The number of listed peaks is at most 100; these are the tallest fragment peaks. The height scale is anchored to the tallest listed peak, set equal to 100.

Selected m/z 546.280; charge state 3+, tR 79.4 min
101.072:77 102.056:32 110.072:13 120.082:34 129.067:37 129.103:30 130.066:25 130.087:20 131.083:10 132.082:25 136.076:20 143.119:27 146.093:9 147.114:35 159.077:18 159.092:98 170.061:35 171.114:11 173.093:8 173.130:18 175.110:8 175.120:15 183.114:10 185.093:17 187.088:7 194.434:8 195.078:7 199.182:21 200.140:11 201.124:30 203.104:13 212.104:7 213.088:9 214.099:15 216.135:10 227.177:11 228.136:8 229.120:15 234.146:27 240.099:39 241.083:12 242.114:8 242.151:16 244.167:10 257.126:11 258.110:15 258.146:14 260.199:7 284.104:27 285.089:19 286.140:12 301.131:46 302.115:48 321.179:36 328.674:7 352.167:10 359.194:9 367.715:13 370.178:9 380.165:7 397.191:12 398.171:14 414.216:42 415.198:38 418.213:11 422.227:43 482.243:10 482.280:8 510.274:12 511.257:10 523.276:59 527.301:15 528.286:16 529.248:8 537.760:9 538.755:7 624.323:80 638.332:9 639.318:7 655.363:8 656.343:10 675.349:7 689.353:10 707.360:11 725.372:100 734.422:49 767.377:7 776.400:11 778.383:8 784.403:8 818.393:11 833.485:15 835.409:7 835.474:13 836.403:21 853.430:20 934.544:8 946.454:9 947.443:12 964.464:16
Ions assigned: 147.114: y1, 234.146: y2, 321.179: y3, 422.227: y4, 523.276: y5, 624.323: y6, 725.372: y7, 853.430: y8, 302.115: b2, 415.198: b3, 528.286: b4, 656.343: b5, 784.403: b6, 129.103: y1-H2O, 130.087: y1-NH3, 216.135: y2-H2O, 203.104: y4-NH3²⁺, 707.360: y7-H2O, 836.403: y8-NH3, 418.213: y8-H2O²⁺, 964.464: y9-NH3, 482.243: y9-H2O²⁺, 284.104: b2-H2O, 285.089: b2-NH3, 397.191: b3-H2O, 398.171: b3-NH3, 510.274: b4-H2O, 511.257: b4-NH3, 638.332: b5-H2O, 639.318: b5-NH3, 767.377: b6-NH3, 199.182: internal LL-CO, 201.124: internal N(deam)L-CO, 227.177: internal LL, 229.120: internal N(deam)L, 242.151: internal LQ, 257.126: internal QQ, 101.072: imm Q, 159.092: imm W
Proposed peptide: WN(deam)LLQQQTTTTSSK
Match confidence: 95%
Other possibilities: WNLLQ(deam)QQTTTTSSK (confidence 5%)
Positional isomers that this scan does not fully resolve.
Modified residues: deamidation on N2
Calculated mass: 1635.8104 Da
Protein match: Keratin, type II cytoskeletal 4 (KRT4, P19013)
Protein positions: 169-182

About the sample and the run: Sample source (organism): Homo sapiens. Digestion of the proteins employed trypsin. Fragmentation mode: HCD.